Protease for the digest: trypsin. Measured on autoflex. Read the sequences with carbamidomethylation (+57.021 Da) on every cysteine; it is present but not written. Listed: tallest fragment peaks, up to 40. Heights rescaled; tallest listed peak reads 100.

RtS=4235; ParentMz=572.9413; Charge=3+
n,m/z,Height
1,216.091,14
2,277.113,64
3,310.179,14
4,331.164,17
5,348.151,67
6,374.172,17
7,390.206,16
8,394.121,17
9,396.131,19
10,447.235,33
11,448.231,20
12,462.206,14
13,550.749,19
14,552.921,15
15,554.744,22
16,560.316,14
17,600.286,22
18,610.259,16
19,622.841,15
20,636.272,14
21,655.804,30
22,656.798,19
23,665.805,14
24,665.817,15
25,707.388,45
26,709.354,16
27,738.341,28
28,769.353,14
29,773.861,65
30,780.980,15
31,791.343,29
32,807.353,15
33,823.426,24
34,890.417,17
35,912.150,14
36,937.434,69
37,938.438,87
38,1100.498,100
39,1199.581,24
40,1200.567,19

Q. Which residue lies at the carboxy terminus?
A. K, that is, lysine.

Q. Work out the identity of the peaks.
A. 310.179 (y2 +YK), 447.235 (y3 +H), 560.316 (y4 +L), 707.388 (y5 +F), 937.434 (y7 +DD), 1100.498 (y8 +Y), 550.749 (y8²⁺), 1199.581 (y9 +V), 600.286 (y9²⁺), 738.341 (y11²⁺ +FE), 773.861 (y12²⁺ +A), 655.804 (y10-H2O²⁺), 348.151 (internal AFE), 394.121 (internal YDD)

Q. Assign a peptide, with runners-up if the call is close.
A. AVAFEVYDDFLHYK (very high)

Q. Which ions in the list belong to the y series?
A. y2, y3, y4, y5, y7, y8, y9, y11 and y12.

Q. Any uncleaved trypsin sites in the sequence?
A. Missed sites: 0.